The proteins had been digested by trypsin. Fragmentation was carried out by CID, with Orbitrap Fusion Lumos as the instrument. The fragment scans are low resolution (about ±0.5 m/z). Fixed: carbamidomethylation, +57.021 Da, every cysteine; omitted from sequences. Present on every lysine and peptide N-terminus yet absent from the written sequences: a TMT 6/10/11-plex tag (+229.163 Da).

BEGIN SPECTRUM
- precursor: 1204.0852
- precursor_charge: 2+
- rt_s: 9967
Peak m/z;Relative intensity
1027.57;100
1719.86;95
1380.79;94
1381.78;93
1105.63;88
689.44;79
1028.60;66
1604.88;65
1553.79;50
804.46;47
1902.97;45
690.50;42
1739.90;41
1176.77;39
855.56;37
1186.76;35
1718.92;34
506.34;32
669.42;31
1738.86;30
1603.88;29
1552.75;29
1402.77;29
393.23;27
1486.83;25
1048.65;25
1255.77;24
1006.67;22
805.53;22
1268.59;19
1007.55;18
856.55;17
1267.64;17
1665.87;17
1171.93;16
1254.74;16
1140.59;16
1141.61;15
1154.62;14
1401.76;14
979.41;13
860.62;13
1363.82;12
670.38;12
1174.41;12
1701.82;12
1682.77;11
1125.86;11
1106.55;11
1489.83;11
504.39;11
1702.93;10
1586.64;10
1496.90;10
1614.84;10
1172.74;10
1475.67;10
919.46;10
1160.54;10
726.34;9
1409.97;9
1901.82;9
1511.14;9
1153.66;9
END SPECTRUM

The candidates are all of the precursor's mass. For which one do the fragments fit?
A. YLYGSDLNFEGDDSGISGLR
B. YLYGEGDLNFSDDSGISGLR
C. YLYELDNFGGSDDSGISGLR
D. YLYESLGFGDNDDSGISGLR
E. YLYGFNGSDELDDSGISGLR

Option B, YLYGEGDLNFSDDSGISGLR. A count of matched b and y ions gives 13 for A, 21 for B, 18 for C, 13 for D and 13 for E.

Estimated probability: 99%
Peak assignments: 393.23: b1, 506.34: b2, 669.42: b3, 670.38: b3+i, 689.44: y7, 690.50: y7+i, 726.34: b4, 804.46: y8, 805.53: y8+i, 855.56: b5, 856.55: b5+i, 919.46: y9, 1006.67: y10, 1007.55: y10+i, 1027.57: b7, 1028.60: b7+i, 1140.59: b8, 1153.66: y11, 1254.74: b9, 1267.64: y12, 1380.79: y13, 1381.78: y13+i, 1401.76: b10, 1552.75: y15, 1603.88: b12, 1701.82: b13-NH3, 1702.93: b13-NH3+i, 1718.92: b13, 1738.86: y17, 1901.82: y18